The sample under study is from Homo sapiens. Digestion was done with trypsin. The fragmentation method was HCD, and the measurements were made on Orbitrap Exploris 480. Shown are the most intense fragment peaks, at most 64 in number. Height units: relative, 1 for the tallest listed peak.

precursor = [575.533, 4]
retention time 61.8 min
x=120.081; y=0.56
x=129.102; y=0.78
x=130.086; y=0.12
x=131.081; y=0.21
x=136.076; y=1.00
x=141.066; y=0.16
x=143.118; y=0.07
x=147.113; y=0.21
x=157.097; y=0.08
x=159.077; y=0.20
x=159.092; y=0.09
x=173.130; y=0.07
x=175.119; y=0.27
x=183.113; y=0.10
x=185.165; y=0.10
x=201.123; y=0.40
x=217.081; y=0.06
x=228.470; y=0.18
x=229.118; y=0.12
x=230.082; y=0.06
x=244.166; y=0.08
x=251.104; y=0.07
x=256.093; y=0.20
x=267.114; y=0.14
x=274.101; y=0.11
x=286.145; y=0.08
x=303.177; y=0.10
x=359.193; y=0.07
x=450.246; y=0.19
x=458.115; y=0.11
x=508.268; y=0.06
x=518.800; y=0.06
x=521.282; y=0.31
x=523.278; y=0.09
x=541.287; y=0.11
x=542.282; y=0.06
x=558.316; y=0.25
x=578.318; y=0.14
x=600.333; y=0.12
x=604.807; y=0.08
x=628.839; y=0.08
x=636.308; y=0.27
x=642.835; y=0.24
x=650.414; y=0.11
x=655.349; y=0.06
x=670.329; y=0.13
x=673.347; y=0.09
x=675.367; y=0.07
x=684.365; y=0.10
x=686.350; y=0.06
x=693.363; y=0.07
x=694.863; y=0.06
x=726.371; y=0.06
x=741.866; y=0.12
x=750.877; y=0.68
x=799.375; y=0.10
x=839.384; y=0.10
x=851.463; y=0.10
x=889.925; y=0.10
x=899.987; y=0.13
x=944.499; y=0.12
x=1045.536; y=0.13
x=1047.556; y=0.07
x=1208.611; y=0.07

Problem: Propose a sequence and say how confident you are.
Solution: ERGEPIRLFGETDYDAFQR - 0.99

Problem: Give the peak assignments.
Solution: 120.081 imm F | 136.076 imm Y | 175.119 y1+ | 217.081 internal TD | 303.177 y2+ | 450.246 y3+ | 521.282 y4+ | 578.318 b10++ | 636.308 y5+ | 642.835 b11++ | 693.363 b12++ | 741.866 b13-H2O++ | 750.877 b13++ | 799.375 y6+ | 889.925 b15++